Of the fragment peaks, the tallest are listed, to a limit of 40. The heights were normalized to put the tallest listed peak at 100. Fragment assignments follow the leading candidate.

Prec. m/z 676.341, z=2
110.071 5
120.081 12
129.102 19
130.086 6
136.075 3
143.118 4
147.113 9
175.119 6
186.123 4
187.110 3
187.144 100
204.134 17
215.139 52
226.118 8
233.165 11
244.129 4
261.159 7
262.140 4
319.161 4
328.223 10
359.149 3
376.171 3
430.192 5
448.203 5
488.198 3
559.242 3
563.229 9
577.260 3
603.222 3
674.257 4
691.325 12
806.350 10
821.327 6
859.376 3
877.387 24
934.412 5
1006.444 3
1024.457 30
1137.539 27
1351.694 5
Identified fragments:
- 120.081: imm F
- 129.102: y1-H2O
- 130.086: y1-NH3
- 147.113: y1
- 186.123: y2-H2O
- 187.110: y2-NH3
- 187.144: a2
- 204.134: y2
- 215.139: b2
- 233.165: int. LF-CO
- 244.129: int. DK
- 261.159: int. LF
- 319.161: y3
- 328.223: b3
- 430.192: y4-H2O
- 448.203: y4
- 488.198: int. DKDE
- 563.229: y5
- 691.325: y6
- 806.350: y7
- 859.376: y8-H2O
- 877.387: y8
- 1006.444: y9-H2O
- 1024.457: y9
- 1137.539: y10
Likeliest peptide: TILFADKDEDGK
Est. probability: 99%
Not ruled out: n/a
Mods: none; Elemental formula: C59H94N14O22; Calculated mass: 1350.6667 Da; Matched intensity: 86%; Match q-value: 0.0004; Precursor neutral mass: 1350.667 Da; Order not shown by the fragments: T1-I2

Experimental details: Species in the dataset: Spodoptera frugiperda and Trichoplusia ni. Conditions of this sample: strain: Sf21; material: cells; extract: tryptic peptides, high pH reversed-phase prefractionated; method: MaxQuant Andromeda peak list, HCD FTMS. Digestion protease: trypsin. The peak lists were processed by MaxQuant, which moves fragments of known charge to their 1+ m/z.